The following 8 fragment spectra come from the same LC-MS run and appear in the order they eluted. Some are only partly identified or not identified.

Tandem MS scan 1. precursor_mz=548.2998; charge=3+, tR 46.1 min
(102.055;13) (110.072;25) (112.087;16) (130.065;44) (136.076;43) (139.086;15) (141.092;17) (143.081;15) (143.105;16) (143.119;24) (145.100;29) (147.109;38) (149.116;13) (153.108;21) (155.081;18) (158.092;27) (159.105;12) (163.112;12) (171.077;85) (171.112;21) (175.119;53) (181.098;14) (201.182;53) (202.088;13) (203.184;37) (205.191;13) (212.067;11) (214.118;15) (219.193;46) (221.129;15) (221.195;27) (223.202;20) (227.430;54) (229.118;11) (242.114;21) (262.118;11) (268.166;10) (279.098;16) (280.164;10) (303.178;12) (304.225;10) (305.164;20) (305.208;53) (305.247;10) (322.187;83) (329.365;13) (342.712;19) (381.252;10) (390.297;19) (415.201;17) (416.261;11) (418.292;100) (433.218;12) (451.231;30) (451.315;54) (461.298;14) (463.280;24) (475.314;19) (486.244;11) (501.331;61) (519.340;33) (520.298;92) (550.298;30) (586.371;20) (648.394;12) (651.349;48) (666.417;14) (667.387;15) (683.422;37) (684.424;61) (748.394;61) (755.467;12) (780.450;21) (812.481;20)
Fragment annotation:
  175.119 y1
  322.187 y2
  451.231 y3
  550.298 y4
  651.349 y5
  748.394 y6
  418.292 b1
  519.340 b2
  666.417 b3
  780.450 b4
  158.092 y1-NH3
  305.164 y2-NH3
  433.218 y3-H2O
  501.331 b2-H2O
  648.394 b3-H2O
  390.297 a1
  102.055 immonium E
  112.087 immonium R-NH3
Suggested sequence: [+304.2054]-LTFNNPTVEFR with an M+1 precursor [very high, 98%]
Modifications: an iTRAQ 8-plex tag on the N-terminus; Calculated mass: 1640.8829 Da; Measured neutral mass: 1641.878 Da (M+1 peak)

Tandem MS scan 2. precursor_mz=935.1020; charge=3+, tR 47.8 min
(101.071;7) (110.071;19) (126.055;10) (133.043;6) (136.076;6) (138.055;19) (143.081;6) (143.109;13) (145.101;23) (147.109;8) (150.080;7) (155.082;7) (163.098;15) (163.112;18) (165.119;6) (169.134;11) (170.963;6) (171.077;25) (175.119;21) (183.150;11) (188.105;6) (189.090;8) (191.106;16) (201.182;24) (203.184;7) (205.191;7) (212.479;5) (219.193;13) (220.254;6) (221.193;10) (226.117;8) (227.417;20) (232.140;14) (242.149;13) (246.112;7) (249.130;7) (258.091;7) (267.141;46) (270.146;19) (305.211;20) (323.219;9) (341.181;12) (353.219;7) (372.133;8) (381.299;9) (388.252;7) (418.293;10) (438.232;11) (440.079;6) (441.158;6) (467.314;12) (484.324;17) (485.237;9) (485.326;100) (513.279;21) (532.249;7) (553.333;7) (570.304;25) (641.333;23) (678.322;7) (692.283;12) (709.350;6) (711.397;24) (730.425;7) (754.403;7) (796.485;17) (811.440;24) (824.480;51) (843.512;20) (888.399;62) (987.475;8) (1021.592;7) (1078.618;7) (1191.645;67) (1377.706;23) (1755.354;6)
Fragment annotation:
  175.119 y1
  232.140 y2
  532.249 y5
  692.283 y6
  888.399 y8
  987.475 y9
  553.333 b2
  711.397 b4
  824.480 b5
  796.485 a5
  101.071 immonium Q
  133.043 immonium C(cam)
  305.211 intact tag
Suggested sequence: [+304.2054]-TFTGLPC[+57.0215]NC[+57.0215]ADQFVPVC[+57.0215]GQN[+0.9840]GR [high, 90%]
Modifications: an iTRAQ 8-plex tag on the N-terminus, carbamidomethylation on C7, carbamidomethylation on C9, carbamidomethylation on C17 and deamidation on N20; Calculated mass: 2802.2831 Da; Measured neutral mass: 2802.284 Da

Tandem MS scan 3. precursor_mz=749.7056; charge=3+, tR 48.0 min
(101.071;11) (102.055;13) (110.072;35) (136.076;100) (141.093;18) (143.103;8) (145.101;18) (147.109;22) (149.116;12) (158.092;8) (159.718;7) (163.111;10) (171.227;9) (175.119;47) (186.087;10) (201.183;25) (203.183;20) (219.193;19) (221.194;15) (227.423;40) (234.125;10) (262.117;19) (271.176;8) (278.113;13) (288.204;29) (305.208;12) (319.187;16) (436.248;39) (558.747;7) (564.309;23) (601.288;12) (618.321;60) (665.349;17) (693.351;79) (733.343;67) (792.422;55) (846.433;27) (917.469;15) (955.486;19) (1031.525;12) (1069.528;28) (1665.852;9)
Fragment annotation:
  175.119 y1
  288.204 y2
  618.321 y5
  733.343 y6
  846.433 y7
  917.469 y8
  1031.525 y9
  436.248 b1
  564.309 b2
  693.351 b3
  792.422 b4
  955.486 b5
  1069.528 b6
  158.092 y1-NH3
  271.176 y2-NH3
  601.288 y5-NH3
  186.087 int. NA
  234.125 int. NF-CO
  262.117 int. NF
  278.113 int. YN
  101.071 immonium Q
  102.055 immonium E
  136.076 immonium Y
Suggested sequence: [+304.2054]-MQEVYNFNAIN[+0.9840]NSEIR [very high, 99%]
Modifications: an iTRAQ 8-plex tag on the N-terminus and deamidation on N11; Calculated mass: 2246.0944 Da; Measured neutral mass: 2246.095 Da

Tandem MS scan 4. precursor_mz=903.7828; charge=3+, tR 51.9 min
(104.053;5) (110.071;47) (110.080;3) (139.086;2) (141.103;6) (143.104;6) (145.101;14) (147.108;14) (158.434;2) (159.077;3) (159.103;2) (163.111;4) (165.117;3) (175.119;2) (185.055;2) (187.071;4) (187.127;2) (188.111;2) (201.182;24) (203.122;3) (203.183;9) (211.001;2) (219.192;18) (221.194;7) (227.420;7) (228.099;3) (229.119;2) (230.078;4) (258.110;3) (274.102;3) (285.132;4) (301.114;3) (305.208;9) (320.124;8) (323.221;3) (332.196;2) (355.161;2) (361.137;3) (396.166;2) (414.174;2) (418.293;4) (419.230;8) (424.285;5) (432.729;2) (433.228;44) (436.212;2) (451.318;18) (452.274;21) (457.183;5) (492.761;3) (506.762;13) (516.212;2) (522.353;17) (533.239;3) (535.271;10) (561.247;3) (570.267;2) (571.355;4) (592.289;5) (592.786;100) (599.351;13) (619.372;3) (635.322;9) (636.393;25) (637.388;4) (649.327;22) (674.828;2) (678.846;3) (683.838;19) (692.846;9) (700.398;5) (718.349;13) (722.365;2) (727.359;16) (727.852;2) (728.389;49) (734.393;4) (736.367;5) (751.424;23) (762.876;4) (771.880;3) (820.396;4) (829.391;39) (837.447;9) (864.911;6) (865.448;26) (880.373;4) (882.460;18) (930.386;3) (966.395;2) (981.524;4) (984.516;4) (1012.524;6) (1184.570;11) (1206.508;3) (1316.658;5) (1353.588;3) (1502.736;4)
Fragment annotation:
  451.318 y1
  522.353 y2
  636.393 y3
  751.424 y4
  882.460 y5
  981.524 y6
  452.274 b1
  599.351 b2
  728.389 b3
  865.448 b4
  433.228 b4 2+
  1012.524 b5
  506.762 b5 2+
  535.271 b6 2+
  1184.570 b7
  592.786 b7 2+
  649.327 b8 2+
  692.846 b9 2+
  736.367 b10 2+
  771.880 b11 2+
  829.391 b12 2+
  864.911 b13 2+
  619.372 y3-NH3
  734.393 y4-NH3
  683.838 b9-H2O 2+
  727.359 b10-H2O 2+
  762.876 b11-H2O 2+
  820.396 b12-H2O 2+
  424.285 a1
  571.355 a2
  700.398 a3
  984.516 a5
  159.077 int. SA
  187.071 int. AD
  229.119 int. DL
  230.078 int. N[+0.9840]N
  258.110 int. ADA
  274.102 int. SAD
  285.132 int. HF
  301.114 int. N[+0.9840]NA
  320.124 int. FGD
  361.137 int. SSAD
  396.166 int. FEH-H2O
  414.174 int. FEH
  457.183 int. HFGD
  561.247 int. FEHF
  104.053 immonium M
  110.071 immonium H
Suggested sequence: [+304.2054]-FFEHFGDLSSADAVMN[+0.9840]NAK[+304.2054] [high, 95%]; alternatively [+304.2054]-FFEHFGDLSSADAVMNN[+0.9840]AK[+304.2054] [very low, 5%]
Too few site-determining ions to place the modification firmly.
Modifications: an iTRAQ 8-plex tag on the N-terminus, deamidation on N16 and an iTRAQ 8-plex tag on K19; Calculated mass: 2708.3366 Da; Measured neutral mass: 2708.327 Da

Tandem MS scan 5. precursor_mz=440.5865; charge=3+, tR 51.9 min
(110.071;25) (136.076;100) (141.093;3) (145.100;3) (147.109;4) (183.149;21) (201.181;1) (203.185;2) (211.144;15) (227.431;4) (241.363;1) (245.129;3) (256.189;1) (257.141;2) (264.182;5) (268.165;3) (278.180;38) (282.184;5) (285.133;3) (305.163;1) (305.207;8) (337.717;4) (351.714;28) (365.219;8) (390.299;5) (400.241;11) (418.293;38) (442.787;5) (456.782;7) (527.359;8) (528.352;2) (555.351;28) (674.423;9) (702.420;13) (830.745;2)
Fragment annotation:
  418.293 b1
  555.351 b2
  278.180 b2 2+
  702.420 b3
  351.714 b3 2+
  456.782 b5 2+
  390.299 a1
  527.359 a2
  674.423 a3
  183.149 int. LP-CO
  211.144 int. LP
  285.133 int. HF
  110.071 immonium H
Suggested sequence: [+304.2054]-LHFLPSFGP with an M+1 precursor [moderate, 80%]
Measured neutral mass: 1318.738 Da (M+1 peak)

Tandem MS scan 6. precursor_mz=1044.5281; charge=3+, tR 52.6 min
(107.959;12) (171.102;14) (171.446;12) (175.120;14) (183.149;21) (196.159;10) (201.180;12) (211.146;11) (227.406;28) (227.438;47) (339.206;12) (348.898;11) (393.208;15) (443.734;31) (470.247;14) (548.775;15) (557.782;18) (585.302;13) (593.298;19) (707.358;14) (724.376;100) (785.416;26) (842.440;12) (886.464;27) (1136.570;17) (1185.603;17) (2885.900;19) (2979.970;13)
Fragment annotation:
  175.120 y1
  724.376 y6
  1136.570 y10
  785.416 b5
  393.208 b5 2+
  886.464 b6
  443.734 b6 2+
  557.782 b8 2+
  1185.603 b9
  593.298 b9 2+
  707.358 y6-NH3
  548.775 b8-H2O 2+
Suggested sequence: [+304.2054]-QAGSHTPMAPITC[+57.0215]PLQPVTDPFAFSR with an M+1 precursor [high, 90%]
Modifications: an iTRAQ 8-plex tag on the N-terminus and carbamidomethylation on C13; Calculated mass: 3129.5683 Da; Measured neutral mass: 3130.562 Da (M+1 peak)

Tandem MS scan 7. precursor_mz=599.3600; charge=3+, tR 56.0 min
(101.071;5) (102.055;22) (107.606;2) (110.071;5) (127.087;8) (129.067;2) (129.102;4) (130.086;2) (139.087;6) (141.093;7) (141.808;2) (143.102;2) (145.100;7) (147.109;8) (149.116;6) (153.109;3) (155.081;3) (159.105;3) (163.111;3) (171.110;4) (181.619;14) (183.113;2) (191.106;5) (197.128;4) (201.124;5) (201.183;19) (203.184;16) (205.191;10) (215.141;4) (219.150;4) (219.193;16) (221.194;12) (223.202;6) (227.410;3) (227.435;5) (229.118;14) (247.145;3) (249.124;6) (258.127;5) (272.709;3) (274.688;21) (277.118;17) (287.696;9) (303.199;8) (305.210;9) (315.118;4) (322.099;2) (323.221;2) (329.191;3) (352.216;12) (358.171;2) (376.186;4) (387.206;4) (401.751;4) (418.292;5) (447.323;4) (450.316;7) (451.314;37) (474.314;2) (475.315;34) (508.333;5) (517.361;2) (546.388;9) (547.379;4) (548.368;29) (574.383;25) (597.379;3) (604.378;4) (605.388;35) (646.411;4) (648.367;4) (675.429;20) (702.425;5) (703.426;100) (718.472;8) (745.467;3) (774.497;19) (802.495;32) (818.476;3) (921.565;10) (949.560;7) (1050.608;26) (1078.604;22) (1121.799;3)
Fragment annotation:
  451.314 y1
  548.368 y2
  274.688 y2 2+
  605.388 y3
  303.199 y3 2+
  718.472 y4
  418.292 b1
  517.361 b2
  703.426 b3
  802.495 b4
  949.560 b5
  1078.604 b6
  675.429 a3
  774.497 a4
  921.565 a5
  1050.608 a6
  376.186 int. VFE
  102.055 immonium E
  305.210 intact tag
Suggested sequence: [+304.2054]-IVE[+57.0215]VFEIGPK[+304.2054] [very low, 25%]
Measured neutral mass: 1795.058 Da

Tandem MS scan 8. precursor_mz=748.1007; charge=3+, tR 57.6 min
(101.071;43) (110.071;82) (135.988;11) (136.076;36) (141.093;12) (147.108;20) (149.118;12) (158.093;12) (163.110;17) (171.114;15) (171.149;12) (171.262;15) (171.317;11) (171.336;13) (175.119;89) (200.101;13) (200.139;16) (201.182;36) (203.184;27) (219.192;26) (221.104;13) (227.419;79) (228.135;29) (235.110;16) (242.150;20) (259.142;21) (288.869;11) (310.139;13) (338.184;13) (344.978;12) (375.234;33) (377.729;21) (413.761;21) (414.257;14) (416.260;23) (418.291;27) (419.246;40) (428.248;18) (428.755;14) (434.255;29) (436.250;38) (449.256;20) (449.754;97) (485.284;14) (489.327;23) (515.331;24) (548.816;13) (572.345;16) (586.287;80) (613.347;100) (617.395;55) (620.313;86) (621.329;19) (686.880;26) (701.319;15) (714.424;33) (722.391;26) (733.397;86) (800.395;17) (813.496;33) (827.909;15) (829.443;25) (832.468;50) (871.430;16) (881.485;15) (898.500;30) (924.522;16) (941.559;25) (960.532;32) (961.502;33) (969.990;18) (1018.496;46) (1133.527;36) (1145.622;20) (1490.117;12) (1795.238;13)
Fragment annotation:
  175.119 y1
  416.260 y3
  515.331 y4
  714.424 y6
  813.496 y7
  941.559 y8
  434.255 b1
  620.313 b3
  733.397 b4
  832.468 b5
  960.532 b6
  158.093 y1-NH3
  924.522 y8-NH3
  101.071 immonium Q
Suggested sequence: [+304.2054]-EADLVQLNLQVQAVLQR with an M+1 precursor [very high, 98%]
Modifications: an iTRAQ 8-plex tag on the N-terminus; Calculated mass: 2240.2795 Da; Measured neutral mass: 2241.280 Da (M+1 peak)

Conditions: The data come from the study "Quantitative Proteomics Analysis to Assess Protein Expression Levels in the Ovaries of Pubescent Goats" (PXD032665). The sample material stems from Capra hircus. Conditions of this sample: strain: Anhui white goat; material: ovary; itraq mix: prepubertal and pubertal ovaries. The peptides come from proteins digested with trypsin. Note that the instrument was Q Exactive HF.